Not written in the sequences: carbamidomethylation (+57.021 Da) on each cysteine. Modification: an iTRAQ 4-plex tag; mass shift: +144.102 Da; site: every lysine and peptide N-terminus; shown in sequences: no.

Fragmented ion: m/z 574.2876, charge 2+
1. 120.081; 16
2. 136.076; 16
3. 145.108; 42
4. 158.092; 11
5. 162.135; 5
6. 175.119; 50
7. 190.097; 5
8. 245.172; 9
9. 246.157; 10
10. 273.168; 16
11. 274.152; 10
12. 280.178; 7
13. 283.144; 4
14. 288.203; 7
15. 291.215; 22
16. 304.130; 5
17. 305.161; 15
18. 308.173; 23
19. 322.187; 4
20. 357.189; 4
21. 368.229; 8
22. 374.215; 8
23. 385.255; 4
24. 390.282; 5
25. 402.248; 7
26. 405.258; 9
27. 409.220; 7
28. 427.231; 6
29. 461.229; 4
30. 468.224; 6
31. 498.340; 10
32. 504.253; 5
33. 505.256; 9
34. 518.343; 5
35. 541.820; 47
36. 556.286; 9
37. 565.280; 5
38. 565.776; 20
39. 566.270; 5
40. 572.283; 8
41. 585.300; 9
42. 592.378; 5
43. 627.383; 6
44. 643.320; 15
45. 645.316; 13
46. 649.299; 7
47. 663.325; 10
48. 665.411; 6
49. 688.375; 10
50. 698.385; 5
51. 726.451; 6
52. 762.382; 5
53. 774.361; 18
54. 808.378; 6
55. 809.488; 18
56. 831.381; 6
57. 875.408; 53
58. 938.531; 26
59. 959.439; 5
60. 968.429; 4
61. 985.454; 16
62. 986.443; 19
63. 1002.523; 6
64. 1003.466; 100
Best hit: QTMASYFR
ID confidence: 0.99
Molecular formula: C48[13C]3H78N13[15N]O14S | Mass error: -0.6 ppm | Explained intensity: 43% | Precursor neutral mass: 1146.561 Da | Residues the ladder does not order: none
Fragment annotation:
875.41,y7
175.12,y1
145.11,cleaved tag
565.78,precursor-17(2+)
774.36,y6
136.08,imm Y
273.17,b1
120.08,imm F
643.32,y5
305.16,y2-17
645.32,b5-18
158.09,y1-17
663.33,b5
245.17,a1
505.26,b3
572.28,y4
374.22,b2
468.22,y3-17
808.38,b6-18
304.13,internal-TMA
565.28,precursor-18(2+)
357.19,b2-17
322.19,y2

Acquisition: Taxonomy: Mus musculus. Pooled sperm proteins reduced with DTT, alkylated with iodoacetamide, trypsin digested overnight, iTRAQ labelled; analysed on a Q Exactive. Recorded for this sample: material: sperm; itraq mix: Cmtm4 knockout and wild type. Digestion of the proteins employed trypsin. Instrument of acquisition: Q Exactive.